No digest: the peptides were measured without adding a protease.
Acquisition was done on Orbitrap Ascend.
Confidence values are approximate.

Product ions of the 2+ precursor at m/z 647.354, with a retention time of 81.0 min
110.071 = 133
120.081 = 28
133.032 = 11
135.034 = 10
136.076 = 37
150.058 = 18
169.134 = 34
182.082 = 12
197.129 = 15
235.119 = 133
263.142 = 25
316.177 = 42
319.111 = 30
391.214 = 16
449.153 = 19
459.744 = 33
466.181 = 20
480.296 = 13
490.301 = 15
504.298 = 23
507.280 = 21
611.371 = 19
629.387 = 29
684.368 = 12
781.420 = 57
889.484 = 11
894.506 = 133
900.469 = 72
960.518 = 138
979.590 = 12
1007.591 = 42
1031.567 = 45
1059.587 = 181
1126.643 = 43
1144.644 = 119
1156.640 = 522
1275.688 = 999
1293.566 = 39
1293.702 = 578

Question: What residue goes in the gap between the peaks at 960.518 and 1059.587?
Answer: Observed 99.069, residue mass 99.068, matched to valine (V).

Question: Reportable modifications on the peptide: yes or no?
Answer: No, there is none to report.

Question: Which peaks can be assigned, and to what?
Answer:
150.058 y1
263.142 y2
889.484 y7
960.518 y8
1059.587 y9
1156.640 y10
235.119 b2
459.744 b8²⁺
1031.567 b9
1144.644 b10
316.177 b3-H2O
900.469 b8-H2O
507.280 b9-H2O²⁺
1126.643 b10-H2O
1293.702 p
169.134 int PV-CO
197.129 int PV
110.071 Imm-H

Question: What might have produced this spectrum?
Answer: HPVAERLDILM
Match confidence: confident